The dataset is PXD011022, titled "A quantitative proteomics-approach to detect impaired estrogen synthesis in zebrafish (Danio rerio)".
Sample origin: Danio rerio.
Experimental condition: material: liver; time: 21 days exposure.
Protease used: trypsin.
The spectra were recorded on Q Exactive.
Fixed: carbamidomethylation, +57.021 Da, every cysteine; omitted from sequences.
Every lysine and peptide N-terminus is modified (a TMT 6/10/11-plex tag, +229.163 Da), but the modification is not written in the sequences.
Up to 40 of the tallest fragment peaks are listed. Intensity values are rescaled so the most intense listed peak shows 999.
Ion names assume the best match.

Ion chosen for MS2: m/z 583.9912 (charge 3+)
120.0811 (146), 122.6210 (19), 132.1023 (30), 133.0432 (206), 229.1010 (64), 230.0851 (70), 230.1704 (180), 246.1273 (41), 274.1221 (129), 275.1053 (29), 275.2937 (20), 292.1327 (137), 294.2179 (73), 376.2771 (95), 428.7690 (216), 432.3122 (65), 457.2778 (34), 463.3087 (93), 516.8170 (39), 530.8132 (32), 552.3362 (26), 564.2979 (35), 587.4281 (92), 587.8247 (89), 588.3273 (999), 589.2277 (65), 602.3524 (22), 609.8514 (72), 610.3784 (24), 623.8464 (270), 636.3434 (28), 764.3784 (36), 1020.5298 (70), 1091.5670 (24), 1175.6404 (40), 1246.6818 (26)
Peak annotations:
120.08 imm(F)
132.10 y(1)
133.04 imm(C(cam))
230.17 whole tag
274.12 y(2)-H2O
292.13 y(2)
294.22 b(1)²⁺
428.77 b(4)²⁺
457.28 b(5)²⁺
530.81 b(6)²⁺
587.43 b(1)
588.33 b(7)²⁺
589.23 int PGDGFD
623.85 b(8)²⁺
1175.64 b(7)
1246.68 b(8)
Possible identities:
- KPGDGFDAVICL	secure, 99%
Mods: only the fixed ones | Monoisotopic mass: 1748.9537 Da | Source protein: Glycine N-methyltransferase (gnmt, Q6P607) | Residues: 127-138 | Protein's organism: Danio rerio | Specificity: one end was not made by the enzyme